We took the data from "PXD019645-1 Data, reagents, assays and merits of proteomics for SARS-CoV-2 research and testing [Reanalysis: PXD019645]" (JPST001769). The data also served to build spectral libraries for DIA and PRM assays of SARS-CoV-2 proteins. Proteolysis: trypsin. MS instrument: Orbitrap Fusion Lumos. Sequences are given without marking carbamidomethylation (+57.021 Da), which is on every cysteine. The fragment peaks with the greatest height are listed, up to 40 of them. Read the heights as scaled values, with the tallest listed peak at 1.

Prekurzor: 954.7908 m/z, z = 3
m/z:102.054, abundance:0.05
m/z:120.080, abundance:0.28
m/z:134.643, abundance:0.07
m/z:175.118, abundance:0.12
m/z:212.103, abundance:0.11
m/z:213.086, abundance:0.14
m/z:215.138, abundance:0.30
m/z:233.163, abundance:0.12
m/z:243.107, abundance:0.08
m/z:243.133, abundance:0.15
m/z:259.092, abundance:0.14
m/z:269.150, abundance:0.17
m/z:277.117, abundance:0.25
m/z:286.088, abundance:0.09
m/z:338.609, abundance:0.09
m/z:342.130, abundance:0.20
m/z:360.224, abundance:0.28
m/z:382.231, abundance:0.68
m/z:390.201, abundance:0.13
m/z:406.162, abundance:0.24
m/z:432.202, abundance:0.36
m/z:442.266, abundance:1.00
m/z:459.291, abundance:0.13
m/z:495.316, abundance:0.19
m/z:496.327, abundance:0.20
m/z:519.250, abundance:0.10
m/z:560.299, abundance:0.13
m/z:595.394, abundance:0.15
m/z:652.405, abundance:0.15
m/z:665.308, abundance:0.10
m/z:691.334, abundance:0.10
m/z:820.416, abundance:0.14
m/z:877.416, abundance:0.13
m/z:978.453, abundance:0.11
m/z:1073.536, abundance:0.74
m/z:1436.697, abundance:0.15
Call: EIFEEIFAEDPNLNQPVWMKPCR
Est. probability: 90%
Competing matches: none found
PTMs: only the fixed ones
Chemical formula: C129H192N32O38S2
Calculated mass: 2861.3517 Da
Share of listed intensity explained: 42%
Backbone bonds with an ion: 10 of 22
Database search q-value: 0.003
Order not shown by the fragments: E1-I2, E5-D10, P11-Q15, P16-V17, P21-C22
Peak annotations:
102.05 a1
120.08 F immonium
175.12 y1
215.14 a2
243.13 b2
342.13 internal EDP
390.20 b3
406.16 internal FEE
432.20 y3
519.25 b4
560.30 y4
691.33 y5
820.42 y13^2
877.42 y6
1073.54 y8